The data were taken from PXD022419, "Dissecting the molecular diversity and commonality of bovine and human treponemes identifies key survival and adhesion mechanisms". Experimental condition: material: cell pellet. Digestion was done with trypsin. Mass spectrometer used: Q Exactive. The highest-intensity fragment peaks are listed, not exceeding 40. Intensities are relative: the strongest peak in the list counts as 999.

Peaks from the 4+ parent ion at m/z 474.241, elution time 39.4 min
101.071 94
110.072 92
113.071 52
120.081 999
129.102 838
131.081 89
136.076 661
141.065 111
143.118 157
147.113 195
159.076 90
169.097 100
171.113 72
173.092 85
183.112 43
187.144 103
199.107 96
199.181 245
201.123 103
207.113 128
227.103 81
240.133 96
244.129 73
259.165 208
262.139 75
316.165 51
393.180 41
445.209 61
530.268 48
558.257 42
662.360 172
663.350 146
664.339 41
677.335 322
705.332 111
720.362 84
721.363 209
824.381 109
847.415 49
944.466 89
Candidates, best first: {"QKDGFFLNPEEAQKDK": "90%"}
Mods: none
Backbone bonds with an ion: 4 of 15
Neutral mass: 1892.935 Da
Residues whose order the peaks leave open: Q1-N8, E10-K14
Peak identities:
101.071  a1
120.081  immonium F
129.102  y1-H2O
147.113  y1
244.129  y2-H2O
262.139  y2
705.332  b6-H2O
847.415  y7
944.466  y8